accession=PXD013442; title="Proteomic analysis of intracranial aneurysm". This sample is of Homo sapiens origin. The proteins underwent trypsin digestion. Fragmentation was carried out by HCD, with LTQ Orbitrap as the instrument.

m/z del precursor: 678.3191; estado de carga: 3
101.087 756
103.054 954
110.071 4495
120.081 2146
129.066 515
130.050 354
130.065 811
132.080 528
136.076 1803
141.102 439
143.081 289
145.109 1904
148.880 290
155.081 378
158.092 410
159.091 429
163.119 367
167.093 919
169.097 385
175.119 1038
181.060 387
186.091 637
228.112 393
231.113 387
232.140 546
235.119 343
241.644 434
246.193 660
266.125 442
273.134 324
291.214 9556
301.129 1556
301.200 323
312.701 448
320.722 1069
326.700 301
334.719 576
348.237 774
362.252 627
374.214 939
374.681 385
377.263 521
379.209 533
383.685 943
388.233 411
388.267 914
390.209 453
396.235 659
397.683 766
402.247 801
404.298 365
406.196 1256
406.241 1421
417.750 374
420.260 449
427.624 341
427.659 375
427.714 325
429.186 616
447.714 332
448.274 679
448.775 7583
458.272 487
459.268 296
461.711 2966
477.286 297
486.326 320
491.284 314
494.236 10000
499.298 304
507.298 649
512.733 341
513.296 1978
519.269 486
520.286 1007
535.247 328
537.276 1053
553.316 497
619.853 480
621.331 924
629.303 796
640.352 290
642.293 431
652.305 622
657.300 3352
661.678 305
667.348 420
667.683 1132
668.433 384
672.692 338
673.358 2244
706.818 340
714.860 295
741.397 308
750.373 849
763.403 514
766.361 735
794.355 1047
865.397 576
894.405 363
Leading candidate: [iTRAQ4plex]-SFDYHQFVDETNDK[iTRAQ4plex], probability 99%
Formula: C85[13C]6H129N21[15N]2O30 | Calculated mass: 2031.9418 Da | Error: -3.1 ppm | Bond coverage: 13 of 13 | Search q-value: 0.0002 | Protein: Apolipoprotein B-100 (APOB, P04114) | Position in protein: 2429-2442 | Observed mass: 2031.935 Da
Peak identities: {"imm(H)": 110.071, "imm(F)": 120.081, "imm(Y)": 136.076, "whole tag": 145.109, "b1": 232.140, "HQ internal": 266.125, "YH-CO internal": 273.134, "y1": 291.214, "YH internal": 301.129, "b2": 379.209, "y2-H2O": 388.233, "b5^2": 397.683, "y2": 406.241, "YHQ internal": 429.186, "b6^2": 461.711, "b3": 494.236, "y3": 520.286, "b7^2": 535.247, "y4": 621.331, "a4": 629.303, "b9^2": 642.293, "b4": 657.300, "b10^2": 706.818, "y5": 750.373, "a5": 766.361, "b5": 794.355, "y6": 865.397}